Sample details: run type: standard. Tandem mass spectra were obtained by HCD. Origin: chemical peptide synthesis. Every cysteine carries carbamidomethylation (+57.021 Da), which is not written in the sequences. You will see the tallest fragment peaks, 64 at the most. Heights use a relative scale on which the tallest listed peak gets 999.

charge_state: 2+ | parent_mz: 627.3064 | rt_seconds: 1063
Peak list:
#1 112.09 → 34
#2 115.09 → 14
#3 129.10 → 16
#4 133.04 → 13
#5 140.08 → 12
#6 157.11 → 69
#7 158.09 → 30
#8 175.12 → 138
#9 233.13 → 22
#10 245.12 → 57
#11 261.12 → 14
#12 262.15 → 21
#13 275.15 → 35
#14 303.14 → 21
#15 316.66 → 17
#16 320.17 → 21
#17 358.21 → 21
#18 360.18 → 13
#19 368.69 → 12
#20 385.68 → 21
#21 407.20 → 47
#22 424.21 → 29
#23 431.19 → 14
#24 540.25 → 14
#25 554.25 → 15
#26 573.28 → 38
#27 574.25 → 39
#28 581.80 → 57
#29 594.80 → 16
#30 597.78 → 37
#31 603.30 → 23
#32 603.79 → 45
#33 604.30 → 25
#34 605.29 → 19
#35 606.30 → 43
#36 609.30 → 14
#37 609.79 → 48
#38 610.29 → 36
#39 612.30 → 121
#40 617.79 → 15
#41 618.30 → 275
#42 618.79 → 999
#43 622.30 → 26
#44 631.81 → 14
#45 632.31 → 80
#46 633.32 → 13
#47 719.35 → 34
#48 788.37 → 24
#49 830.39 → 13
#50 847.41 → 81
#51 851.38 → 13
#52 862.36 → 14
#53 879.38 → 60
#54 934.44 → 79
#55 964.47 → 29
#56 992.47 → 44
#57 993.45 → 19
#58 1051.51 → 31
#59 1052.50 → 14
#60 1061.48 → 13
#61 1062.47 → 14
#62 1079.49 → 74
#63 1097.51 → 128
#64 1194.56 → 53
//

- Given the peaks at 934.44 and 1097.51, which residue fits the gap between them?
  The step is 163.07; tyrosine (Y) has residue mass 163.06 and matches it.

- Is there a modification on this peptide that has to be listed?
  No.

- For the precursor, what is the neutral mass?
  By the relation M = (m/z − 1.00728) × 2, M is 1252.598 Da.

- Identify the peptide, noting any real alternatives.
  RYSPQSCLSR
Estimated confidence: confident, 99%

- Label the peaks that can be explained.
  175.12 = y1, 262.15 = y2, 622.30 = y5, 847.41 = y7, 424.21 = y7²⁺, 934.44 = y8, 1097.51 = y9, 320.17 = b2, 407.20 = b3, 316.66 = b5²⁺, 719.35 = b6, 360.18 = b6²⁺, 879.38 = b7, 992.47 = b8, 1079.49 = b9, 540.25 = b9²⁺, 157.11 = y1-H2O, 158.09 = y1-NH3, 245.12 = y2-NH3, 358.21 = y3-NH3, 303.14 = b2-NH3, 862.36 = b7-NH3, 431.19 = b7-H2O²⁺, 1061.48 = b9-H2O, 1062.47 = b9-NH3, 851.38 = a7, 964.47 = a8, 1051.51 = a9, 618.30 = precursor-H2O²⁺, 618.79 = precursor-NH3²⁺, 112.09 = immonium R-NH3, 133.04 = immonium C(cam)

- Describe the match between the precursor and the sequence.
  The calculated m/z is 627.3064, so the error is 0.0 ppm.